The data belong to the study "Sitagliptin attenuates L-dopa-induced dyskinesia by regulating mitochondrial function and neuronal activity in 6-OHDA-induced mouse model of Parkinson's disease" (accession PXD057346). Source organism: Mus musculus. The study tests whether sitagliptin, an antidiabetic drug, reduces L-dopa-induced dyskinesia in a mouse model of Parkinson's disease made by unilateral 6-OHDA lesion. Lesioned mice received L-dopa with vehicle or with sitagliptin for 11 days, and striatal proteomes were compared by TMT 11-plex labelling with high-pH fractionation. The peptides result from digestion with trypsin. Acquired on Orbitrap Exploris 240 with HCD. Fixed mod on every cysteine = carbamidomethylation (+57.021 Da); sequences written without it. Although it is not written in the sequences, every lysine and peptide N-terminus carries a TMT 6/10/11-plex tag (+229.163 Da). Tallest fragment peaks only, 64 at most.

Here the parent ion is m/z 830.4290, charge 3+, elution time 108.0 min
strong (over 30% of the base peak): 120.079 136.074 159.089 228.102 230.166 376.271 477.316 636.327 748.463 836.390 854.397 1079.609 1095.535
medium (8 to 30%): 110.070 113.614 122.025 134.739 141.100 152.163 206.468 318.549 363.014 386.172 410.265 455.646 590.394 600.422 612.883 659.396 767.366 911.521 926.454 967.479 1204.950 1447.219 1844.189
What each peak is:
376.271	y1
477.316	y2
590.394	y3
748.463	y5
911.521	y6
1079.609	y8
636.327	b3
767.366	b4
854.397	b5
967.479	b6
1095.535	b7
836.390	b5-H2O
120.079	immonium F
136.074	immonium Y
159.089	immonium W
230.166	cleaved tag
Match: FQMMSLQWEPAYGTLTK (prob. 0.99)
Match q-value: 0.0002 | Protein: Rap guanine nucleotide exchange factor (GEF) 6 (Rapgef6, Q5NCJ1) | Position in protein: 1135-1151 | Protein's organism: Mus musculus | Measured neutral mass: 2488.265 Da